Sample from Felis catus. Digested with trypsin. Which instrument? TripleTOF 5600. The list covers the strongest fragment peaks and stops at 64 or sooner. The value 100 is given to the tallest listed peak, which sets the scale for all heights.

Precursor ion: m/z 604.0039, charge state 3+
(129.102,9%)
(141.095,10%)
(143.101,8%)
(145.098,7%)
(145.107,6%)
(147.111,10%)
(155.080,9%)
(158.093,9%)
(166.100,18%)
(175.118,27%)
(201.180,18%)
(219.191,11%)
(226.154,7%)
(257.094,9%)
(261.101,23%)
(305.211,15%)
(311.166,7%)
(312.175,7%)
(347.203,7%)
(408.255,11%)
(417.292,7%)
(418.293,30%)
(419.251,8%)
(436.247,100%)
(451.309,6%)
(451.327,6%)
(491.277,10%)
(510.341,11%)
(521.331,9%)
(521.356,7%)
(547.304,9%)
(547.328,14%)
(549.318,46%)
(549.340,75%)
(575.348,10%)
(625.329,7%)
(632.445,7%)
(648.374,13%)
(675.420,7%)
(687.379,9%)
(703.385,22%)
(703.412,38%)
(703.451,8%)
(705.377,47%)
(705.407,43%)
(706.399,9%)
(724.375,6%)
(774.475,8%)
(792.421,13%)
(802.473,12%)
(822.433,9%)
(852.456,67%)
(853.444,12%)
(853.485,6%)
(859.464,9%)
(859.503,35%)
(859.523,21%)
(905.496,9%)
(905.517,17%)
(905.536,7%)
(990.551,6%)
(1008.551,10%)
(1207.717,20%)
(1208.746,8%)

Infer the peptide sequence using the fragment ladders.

A precursor at m/z 604.0039 with charge 3+ means a neutral mass of 1808.990 Da.

y series (read from the C-terminus; start 19.018, water plus a proton):
y1 175.118: +156.100 = R
y3 347.203: +172.085 = tentatively A + T, order unknown
y5 547.328: +200.125 = tentatively L/I + S, or T + V, order unknown
y6 648.374: +101.046 = T
y7 705.377: +57.003 = G
y8 852.456: +147.079 = F
y? 1008.551: +156.095 = tentatively R, or G + V, order unknown
How far from the last y ion to MH+? 801.45 = residues not identified by this step

Series: b; read from: N-terminus; start: a proton (1.007):
b1 436.247: +435.240 = M with the terminal +304.21
b2 549.340: +113.093 = L/I
b4 703.412: +154.072 = tentatively G + P, order unknown
b5 802.473: +99.061 = V
b6 859.503: +57.030 = G

Between the cleavages of b 859.503 and y 852.456, by the precursor mass: 99.05 = V

These steps get as far as [+304.2054]-ML[gap 154.072]VGVFGT[gap 200.125][gap 172.085]R, leaving the gaps open. Mass does not tell L from I, so L stands for either.

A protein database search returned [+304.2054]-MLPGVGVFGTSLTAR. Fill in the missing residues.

154.072: PG, 154.074 by calculation
200.125: SL, 200.116 by calculation
172.085: TA, 172.085 by calculation
Calculated mass 1809.013 Da; observed 1808.990 Da.

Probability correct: 90%
Matched peaks: 175.118: y(1); 347.203: y(3); 547.328: y(5); 648.374: y(6); 705.377: y(7); 852.456: y(8); 1008.551: y(10); 436.247: b(1); 549.340: b(2); 703.412: b(4); 802.473: b(5); 859.503: b(6); 158.093: y(1)-NH3; 687.379: y(7)-H2O; 990.551: y(10)-H2O; 408.255: a(1); 675.420: a(4); 905.517: precursor++; 155.080: int. PG; 305.211: whole tag